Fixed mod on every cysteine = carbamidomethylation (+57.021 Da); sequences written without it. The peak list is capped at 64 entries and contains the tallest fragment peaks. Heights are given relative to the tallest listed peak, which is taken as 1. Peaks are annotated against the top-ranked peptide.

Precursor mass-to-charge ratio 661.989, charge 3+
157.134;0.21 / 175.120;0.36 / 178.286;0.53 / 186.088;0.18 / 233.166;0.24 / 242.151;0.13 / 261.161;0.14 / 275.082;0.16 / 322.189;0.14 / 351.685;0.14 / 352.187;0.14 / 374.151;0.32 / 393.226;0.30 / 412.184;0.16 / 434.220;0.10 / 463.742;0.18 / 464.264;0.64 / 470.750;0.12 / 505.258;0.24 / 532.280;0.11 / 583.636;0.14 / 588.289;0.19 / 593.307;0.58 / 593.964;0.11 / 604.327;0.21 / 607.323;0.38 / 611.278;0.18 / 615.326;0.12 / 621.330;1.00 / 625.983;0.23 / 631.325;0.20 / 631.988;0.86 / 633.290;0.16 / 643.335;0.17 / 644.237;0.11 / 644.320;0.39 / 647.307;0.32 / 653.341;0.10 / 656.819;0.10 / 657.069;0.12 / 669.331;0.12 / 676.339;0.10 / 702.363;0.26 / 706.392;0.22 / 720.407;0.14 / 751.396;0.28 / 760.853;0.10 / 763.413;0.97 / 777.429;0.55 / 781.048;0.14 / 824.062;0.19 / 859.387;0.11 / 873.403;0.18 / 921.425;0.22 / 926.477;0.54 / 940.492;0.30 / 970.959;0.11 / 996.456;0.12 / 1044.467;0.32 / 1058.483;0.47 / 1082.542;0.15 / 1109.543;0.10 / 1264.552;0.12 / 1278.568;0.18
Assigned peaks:
763.413 → y7
464.264 → y4
593.307 → y5
926.477 → y8
1058.483 → b9
175.120 → y1
647.307 → b5
393.226 → y3
233.166 → a2
706.392 → y6
1278.568 → b11
463.742 → y8²⁺
873.403 → b7
412.184 → int PEGQ
322.189 → y2
261.161 → b2
669.331 → y12²⁺
532.280 → b4
Matches:
- FIE[Methyl]QDPEGQYGLEAAFR, 70%
- FIEQDPEGQYGLE[Methyl]AAFR, 5%
- FIEQDPE[Methyl]GQYGLEAAFR, 5%
The doubt is over which residue is modified.
Protein match: DNA-directed RNA polymerase subunit beta (rpoB, P0A8V4)
Observed mass: 1982.945 Da

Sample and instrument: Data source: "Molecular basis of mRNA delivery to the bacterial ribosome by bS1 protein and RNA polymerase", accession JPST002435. Organism of origin: Escherichia coli. The study examines how the 30S ribosomal subunit is recruited to mRNAs by ribosomal protein bS1 and RNA polymerase, combining cryo-EM, single-molecule fluorescence and whole-cell cross-linking mass spectrometry. These runs are peptide size-exclusion fractions of one cross-linked E. coli sample enriched by RNA polymerase (RpoB) pull-down, each injected once or twice. Experimental condition: fraction: peptide SEC fraction 8. Digestion protease: trypsin. Mass spectrometer: Orbitrap Fusion Lumos. Fragmentation method: HCD.